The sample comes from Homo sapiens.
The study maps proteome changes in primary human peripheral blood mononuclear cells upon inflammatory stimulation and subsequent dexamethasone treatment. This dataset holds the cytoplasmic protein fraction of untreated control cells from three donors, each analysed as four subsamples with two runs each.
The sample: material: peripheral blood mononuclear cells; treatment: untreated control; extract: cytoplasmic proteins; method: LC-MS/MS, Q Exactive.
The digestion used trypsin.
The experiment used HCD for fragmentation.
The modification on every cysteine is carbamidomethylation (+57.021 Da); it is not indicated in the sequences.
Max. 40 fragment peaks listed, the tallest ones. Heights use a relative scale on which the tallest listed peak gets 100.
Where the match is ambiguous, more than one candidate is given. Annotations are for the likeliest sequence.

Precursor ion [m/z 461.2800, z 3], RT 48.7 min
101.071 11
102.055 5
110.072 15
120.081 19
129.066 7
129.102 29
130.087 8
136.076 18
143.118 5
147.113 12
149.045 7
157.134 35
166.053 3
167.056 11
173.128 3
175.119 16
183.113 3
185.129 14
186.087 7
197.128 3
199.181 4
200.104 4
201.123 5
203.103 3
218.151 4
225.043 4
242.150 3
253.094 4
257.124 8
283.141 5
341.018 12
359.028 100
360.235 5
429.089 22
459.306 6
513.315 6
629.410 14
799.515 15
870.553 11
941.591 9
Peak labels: 175.119 = y1, 360.235 = y3, 459.306 = y4, 629.410 = y6, 799.515 = y8, 870.553 = y9, 941.591 = y10, 185.129 = b2, 157.134 = a2, 200.104 = internal AAG, 242.150 = internal LAG, 257.124 = internal AGQ, 101.071 = Imm-Q
Peptide call: ALAGQAAGLGLVGKR [99%]
Monoisotopic mass: 1380.8201 Da; Error: -1.4 ppm; Protein match: Leukotriene B4 receptor 1 (LTB4R, Q15722); Position in protein: 248-262; Observed mass: 1380.818 Da; Order taken from the database: A1-L2, A3-Q5, G8-L9, G10-L11, G13-K14